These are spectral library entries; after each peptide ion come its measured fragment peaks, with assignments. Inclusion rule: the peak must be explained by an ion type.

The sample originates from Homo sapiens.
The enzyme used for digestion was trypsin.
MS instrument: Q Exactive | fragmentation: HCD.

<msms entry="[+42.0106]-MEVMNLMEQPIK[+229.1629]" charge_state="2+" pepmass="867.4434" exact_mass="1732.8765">
<mzs>146.064 174.058 200.140 201.124 203.122 228.134 229.119 230.170 231.116 240.098 246.091 258.108 261.090 303.101 339.203 342.149 345.159 359.175 360.158 374.175 376.276 384.159 389.149 402.169 458.244 474.202 489.360 515.199 533.210 568.403 586.413 647.253 696.461 697.445 714.472 760.338 825.504 843.515 957.531 974.555 1087.637 1201.683</mzs>
<intensities>10 38 4 5 3 5 4 21 3 2 13 3 3 88 2 4 8 11 2 17 61 7 2 74 2 2 10 2 16 2 100 3 8 19 8 15 5 13 2 15 3 3</intensities>
<annotation>"a1" "b1" "NL-CO internal" "EV-CO internal" "VM-CO internal" "NL internal" "EV internal" "cleaved tag" "VM internal" "EQ-H2O internal" "MN internal" "EQ internal" "ME internal" "b2" "QPI internal" "EVM-H2O internal" "VMN internal" "MNL internal" "EVM internal" "a3" "y1" "b3-H2O" "MEQ internal" "b3" "VMNL internal" "EVMN internal" "y2" "b4-H2O" "b4" "y3-H2O" "y3" "b5" "y4-H2O" "y4-NH3" "y4" "b6" "y5-H2O" "y5" "y6-NH3" "y6" "y7" "y8"</annotation>
</msms>
Conf.: 99%

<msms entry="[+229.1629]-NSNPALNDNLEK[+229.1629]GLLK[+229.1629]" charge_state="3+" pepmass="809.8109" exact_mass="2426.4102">
<mzs>169.097 230.170 316.218 344.213 376.276 403.250 431.245 489.360 508.865 517.293 545.288 573.388 602.444 629.930 642.339 659.466 685.383 686.950 713.378 798.467 803.806 804.137 826.462 884.987 940.506 942.073 970.035 970.538 1016.724 1055.532 1145.768 1169.568 1601.959</mzs>
<intensities>5 100 7 19 55 9 21 17 22 16 60 5 7 5 8 27 8 29 22 6 5 28 18 5 6 24 5 7 10 19 9 8 5</intensities>
<annotation>"PA internal" "cleaved tag" "a1" "b1" "y1" "a2" "b2" "y2" "y5^2+" "a3" "b3" "y6^2+" "y3" "y7^2+" "b4" "y4" "a5" "y8^2+" "b5" "a6" "precursor-H2O^3+" "precursor-NH3^3+" "b6" "b12^2+" "b7" "y13^2+" "b14^2+" "b14^2+ isotope" "y5" "b8" "y6" "b9" "y10"</annotation>
</msms>
Conf.: 99%

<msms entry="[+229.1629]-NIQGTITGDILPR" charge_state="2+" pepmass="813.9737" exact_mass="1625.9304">
<mzs>158.093 175.119 230.170 255.145 272.172 274.104 316.219 344.213 368.229 385.257 429.303 457.298 498.340 557.361 585.356 642.380 715.435 725.417 743.426 805.461 856.511 884.522 957.555 1042.590 1129.606 1153.623 1170.648 1242.694 1283.734</mzs>
<intensities>8 22 100 37 25 7 15 71 7 9 24 27 96 6 25 8 5 7 23 10 10 5 6 20 53 7 16 9 13</intensities>
<annotation>"y1-NH3" "y1" "cleaved tag" "y2-NH3" "y2" "TGD internal" "a1" "b1" "y3-NH3" "y3" "a2" "b2" "y4" "a3" "b3" "b4" "a5" "b5-H2O" "b5" "precursor-NH3^2+" "b6" "y8" "b7" "y10" "b9" "y11-NH3" "y11" "b10" "y12"</annotation>
</msms>
Conf.: 99%

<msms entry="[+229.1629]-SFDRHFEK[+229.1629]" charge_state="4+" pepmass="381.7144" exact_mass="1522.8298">
<mzs>120.081 230.170 266.172 289.207 294.167 317.202 368.203 376.276 427.727 428.220 436.276 436.732 464.270 473.277 487.308 505.318 510.265 530.791 579.298 604.323 652.388 707.401 718.373 735.399</mzs>
<intensities>100 45 4 5 2 16 43 54 1 4 3 19 9 2 17 27 2 2 24 2 5 1 4 11</intensities>
<annotation>"imm(F)" "cleaved tag" "RH-CO internal" "a1" "RH internal" "b1" "b4^2+" "y1" "b5-H2O^2+" "b5-NH3^2+" "a2" "b5^2+" "b2" "y5^2+" "y2-H2O" "y2" "b6^2+" "y6^2+" "b3" "y7^2+" "y3" "a4" "b4-NH3" "b4"</annotation>
</msms>
Conf.: 99%